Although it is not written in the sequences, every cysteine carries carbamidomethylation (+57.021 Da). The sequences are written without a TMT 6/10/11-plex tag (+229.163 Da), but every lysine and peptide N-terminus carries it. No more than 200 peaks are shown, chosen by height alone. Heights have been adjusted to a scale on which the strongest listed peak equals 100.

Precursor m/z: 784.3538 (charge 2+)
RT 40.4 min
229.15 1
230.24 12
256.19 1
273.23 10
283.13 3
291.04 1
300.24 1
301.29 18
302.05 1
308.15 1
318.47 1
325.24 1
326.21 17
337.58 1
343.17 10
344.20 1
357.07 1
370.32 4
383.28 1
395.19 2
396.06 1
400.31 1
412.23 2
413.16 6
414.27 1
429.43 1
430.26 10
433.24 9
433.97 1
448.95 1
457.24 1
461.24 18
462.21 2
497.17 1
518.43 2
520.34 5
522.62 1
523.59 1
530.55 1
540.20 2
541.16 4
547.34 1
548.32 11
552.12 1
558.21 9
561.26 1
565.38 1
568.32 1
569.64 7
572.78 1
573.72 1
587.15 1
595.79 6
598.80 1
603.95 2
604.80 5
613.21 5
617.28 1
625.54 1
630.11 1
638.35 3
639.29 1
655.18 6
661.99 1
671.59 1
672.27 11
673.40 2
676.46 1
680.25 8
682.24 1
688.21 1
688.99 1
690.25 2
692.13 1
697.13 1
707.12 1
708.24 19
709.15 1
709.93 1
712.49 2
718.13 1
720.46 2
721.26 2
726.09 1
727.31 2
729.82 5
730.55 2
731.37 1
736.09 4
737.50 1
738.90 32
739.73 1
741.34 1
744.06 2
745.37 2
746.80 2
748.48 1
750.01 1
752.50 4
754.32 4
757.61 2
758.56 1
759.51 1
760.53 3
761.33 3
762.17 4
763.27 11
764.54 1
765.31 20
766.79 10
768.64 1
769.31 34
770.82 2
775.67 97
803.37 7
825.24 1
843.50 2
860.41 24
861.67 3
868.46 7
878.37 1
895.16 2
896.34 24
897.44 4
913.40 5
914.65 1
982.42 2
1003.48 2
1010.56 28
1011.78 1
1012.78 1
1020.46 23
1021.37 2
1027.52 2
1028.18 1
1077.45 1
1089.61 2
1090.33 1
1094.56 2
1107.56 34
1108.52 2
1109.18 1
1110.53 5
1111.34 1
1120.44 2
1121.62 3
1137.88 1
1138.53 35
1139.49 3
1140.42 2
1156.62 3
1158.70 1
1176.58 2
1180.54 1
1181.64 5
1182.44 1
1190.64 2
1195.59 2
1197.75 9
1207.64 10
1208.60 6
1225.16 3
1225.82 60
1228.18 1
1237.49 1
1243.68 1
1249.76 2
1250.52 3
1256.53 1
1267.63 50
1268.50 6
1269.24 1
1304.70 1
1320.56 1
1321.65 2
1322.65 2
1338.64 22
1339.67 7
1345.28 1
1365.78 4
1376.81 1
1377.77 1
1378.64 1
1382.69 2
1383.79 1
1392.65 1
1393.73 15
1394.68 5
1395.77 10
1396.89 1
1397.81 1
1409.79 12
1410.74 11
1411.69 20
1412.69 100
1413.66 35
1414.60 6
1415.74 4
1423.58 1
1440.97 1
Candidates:
1) ACSCGMNQSPAR (0.99)
Modifications: only the fixed ones; Molecular formula: C57[13C]4H103N20[15N]O21S3; Explained intensity: 52%; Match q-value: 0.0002; From protein: Proteasome subunit alpha type-3 (PAPYR_10612, A0ABQ8U9T7); Protein positions: 164-175; Protein's organism: Paratrimastix pyriformis
Fragment annotation: 273.23 = a_1; 301.29 = b_1; 326.21 = y_3-NH3; 343.17 = y_3; 430.26 = y_4; 433.24 = a_2; 461.24 = b_2; 462.21 = b_2 M+1; 520.34 = a_3; 548.32 = b_3; 558.21 = y_5; 672.27 = y_6; 673.40 = y_6 M+1; 680.25 = a_4; 690.25 = b_4-H2O; 708.24 = b_4; 709.15 = b_4 M+1; 765.31 = b_5; 775.67 = precursor-H2O++; 803.37 = y_7; 843.50 = y_8-NH3; 860.41 = y_8; 868.46 = a_6; 896.34 = b_6; 897.44 = b_6 M+1; 982.42 = a_7; 1010.56 = b_7; 1020.46 = y_9; 1021.37 = y_9 M+1; 1107.56 = y_10; 1108.52 = y_10 M+1; 1110.53 = a_8; 1120.44 = b_8-H2O; 1121.62 = b_8-NH3; 1138.53 = b_8; 1139.49 = b_8 M+1; 1207.64 = b_9-H2O; 1225.82 = b_9; 1250.52 = y_11-NH3; 1267.63 = y_11; 1268.50 = y_11 M+1; 1393.73 = b_11; 1394.68 = b_11 M+1

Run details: The analysed material came from Paratrimastix pyriformis. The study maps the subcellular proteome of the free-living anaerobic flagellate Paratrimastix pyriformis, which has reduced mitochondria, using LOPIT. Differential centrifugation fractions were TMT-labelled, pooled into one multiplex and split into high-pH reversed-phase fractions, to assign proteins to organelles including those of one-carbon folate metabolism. Sample conditions: material: cells; tmt channels: differential centrifugation subcellular fractions (LOPIT). The sample was digested using trypsin. The measurements used Orbitrap Fusion as the mass spectrometer and CID for fragmentation. Fragments were measured at unit resolution, so match them within 0.5 m/z.